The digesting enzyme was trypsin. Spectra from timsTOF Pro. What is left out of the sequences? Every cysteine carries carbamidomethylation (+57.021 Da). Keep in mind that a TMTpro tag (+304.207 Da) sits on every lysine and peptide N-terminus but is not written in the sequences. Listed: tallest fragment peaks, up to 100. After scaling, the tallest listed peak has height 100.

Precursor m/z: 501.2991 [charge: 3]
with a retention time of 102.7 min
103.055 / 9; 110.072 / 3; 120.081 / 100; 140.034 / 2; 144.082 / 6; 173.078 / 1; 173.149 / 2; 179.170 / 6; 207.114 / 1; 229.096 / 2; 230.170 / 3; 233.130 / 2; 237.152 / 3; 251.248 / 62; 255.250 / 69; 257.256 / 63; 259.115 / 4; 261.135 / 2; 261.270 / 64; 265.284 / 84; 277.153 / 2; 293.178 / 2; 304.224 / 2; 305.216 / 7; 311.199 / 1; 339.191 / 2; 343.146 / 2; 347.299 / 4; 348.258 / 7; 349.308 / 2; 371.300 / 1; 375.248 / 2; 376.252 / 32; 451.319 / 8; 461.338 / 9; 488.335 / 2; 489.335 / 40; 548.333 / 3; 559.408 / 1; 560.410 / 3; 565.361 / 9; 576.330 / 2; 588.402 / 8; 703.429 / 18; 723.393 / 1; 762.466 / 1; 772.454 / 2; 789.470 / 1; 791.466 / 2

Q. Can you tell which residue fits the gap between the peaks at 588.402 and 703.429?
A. The match is aspartate (D): gap 115.027, residue mass 115.027.

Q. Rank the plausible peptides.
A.
1) ALVDSFNK, high

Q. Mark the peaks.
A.
120.081 F immonium
305.216 intact tag
348.258 a1
376.252 b1
451.319 y1
461.338 a2
489.335 b2
548.333 y2-NH3
560.410 a3
565.361 y2
588.402 b3
703.429 b4
772.454 b5-H2O

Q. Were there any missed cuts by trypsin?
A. The peptide contains none.

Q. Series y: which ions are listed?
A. y1 and y2.